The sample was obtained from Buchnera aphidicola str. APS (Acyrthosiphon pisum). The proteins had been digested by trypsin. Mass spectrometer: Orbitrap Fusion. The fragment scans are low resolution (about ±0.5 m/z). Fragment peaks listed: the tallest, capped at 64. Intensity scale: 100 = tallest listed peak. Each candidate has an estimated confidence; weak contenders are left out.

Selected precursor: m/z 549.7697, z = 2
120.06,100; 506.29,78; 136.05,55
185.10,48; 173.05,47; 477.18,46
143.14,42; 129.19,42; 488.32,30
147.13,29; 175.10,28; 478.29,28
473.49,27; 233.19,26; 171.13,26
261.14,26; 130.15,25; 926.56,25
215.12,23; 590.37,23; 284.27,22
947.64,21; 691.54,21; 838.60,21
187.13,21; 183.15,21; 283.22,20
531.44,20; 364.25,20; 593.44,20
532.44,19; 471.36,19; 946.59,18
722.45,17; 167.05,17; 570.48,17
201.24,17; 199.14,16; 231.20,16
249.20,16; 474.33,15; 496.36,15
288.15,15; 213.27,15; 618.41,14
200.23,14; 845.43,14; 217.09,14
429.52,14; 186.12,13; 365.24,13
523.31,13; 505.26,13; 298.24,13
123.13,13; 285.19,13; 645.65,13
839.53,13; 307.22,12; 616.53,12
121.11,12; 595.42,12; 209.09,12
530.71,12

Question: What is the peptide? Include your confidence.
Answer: EMFTILGC[+57.0215]K
Conf.: 99%

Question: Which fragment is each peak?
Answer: y1 at 147.13, y2 at 307.22, y3 at 364.25, y4 at 477.18, y5 at 590.37, y6 at 691.54, y7 at 838.60, b2 at 261.14, y1-H2O at 129.19, a2 at 233.19, imm(F) at 120.06, y7 M+1 at 839.53